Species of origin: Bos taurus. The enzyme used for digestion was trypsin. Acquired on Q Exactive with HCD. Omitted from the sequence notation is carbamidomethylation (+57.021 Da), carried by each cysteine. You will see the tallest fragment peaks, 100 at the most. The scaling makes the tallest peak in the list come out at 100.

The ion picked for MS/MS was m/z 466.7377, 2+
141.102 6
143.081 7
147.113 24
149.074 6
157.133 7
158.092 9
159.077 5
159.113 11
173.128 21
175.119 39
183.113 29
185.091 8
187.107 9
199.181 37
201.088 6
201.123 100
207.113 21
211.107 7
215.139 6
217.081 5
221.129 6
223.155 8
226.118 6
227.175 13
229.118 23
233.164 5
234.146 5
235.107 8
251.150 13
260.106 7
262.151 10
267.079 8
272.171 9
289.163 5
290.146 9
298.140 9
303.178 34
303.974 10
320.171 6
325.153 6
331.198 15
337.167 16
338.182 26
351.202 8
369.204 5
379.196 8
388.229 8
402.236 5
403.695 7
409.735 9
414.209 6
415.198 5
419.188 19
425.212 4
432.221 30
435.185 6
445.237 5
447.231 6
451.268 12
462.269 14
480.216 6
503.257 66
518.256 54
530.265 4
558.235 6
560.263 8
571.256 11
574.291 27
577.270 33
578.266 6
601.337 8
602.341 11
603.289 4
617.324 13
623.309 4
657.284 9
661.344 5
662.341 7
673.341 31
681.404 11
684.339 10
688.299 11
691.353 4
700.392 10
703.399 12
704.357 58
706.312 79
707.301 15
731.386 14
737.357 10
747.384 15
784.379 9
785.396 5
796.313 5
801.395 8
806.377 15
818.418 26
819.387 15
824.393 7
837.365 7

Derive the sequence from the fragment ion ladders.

The neutral mass of the precursor (m/z 466.7377, 2+) is 931.461 Da.

With water plus a proton (19.018) as the starting point, the y ladder from the C-terminus reads:
y1 175.119: +156.101 = R
y2 290.146: +115.027 = D
y3 419.188: +129.042 = E
y4 518.256: +99.068 = V
y5 617.324: +99.068 = V
y6 704.357: +87.033 = S
Last y ion to whole peptide (MH+): 228.11 = a gap, perhaps D + L/I, or E + V, or M + P

Partial sequence: [gap 228.11]SVVEDR.

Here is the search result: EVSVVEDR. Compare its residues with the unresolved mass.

The gap of 228.11 is EV, calculated 228.111.
Total: 931.461 Da calculated, 931.461 Da from the precursor.

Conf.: 0.99
Peaks accounted for: 175.119 = y1+, 290.146 = y2+, 419.188 = y3+, 518.256 = y4+, 617.324 = y5+, 704.357 = y6+, 229.118 = b2+, 158.092 = y1-NH3+, 211.107 = b2-H2O+, 298.140 = b3-H2O+, 201.123 = a2+